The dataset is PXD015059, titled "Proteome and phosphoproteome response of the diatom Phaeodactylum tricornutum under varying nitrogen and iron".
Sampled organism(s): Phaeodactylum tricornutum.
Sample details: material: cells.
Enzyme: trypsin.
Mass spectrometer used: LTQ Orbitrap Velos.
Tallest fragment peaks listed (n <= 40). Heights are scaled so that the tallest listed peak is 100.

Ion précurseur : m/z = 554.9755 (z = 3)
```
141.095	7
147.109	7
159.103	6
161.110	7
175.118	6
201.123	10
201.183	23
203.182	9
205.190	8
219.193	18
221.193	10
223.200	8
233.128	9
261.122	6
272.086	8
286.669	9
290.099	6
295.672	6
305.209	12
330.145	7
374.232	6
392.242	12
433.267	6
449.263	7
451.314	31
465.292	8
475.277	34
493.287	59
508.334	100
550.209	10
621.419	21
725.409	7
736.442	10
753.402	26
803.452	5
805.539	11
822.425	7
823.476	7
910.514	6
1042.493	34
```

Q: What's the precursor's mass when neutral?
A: Taking the proton mass 1.00728 off the m/z and then multiplying by 3 gives 1661.905 Da.

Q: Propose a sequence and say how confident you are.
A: [+304.2054]-STPYSSDLGK[+304.2054], firm, 99%

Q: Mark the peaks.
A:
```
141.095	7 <?>
147.109	7 <?>
159.103	6 <?>
161.110	7 <?>
175.118	6 <?>
201.123	10 <?>
201.183	23 <?>
203.182	9 <?>
205.190	8 <?>
219.193	18 <?>
221.193	10 <?>
223.200	8 <?>
233.128	9 <internal PY-CO>
261.122	6 <internal PY>
272.086	8 <?>
286.669	9 <?>
290.099	6 <?>
295.672	6 <?>
305.209	12 <tag ion>
330.145	7 <?>
374.232	6 <?>
392.242	12 <b1>
433.267	6 <?>
449.263	7 <?>
451.314	31 <y1>
465.292	8 <a2>
475.277	34 <b2-H2O>
493.287	59 <b2>
508.334	100 <y2>
550.209	10 <internal PYSSD>
621.419	21 <y3>
725.409	7 <a4>
736.442	10 <y4>
753.402	26 <b4>
803.452	5 <?>
805.539	11 <?>
822.425	7 <b5-H2O>
823.476	7 <y5>
910.514	6 <y6>
1042.493	34 <b7>
```

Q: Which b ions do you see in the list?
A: b1, b2, b4 and b7.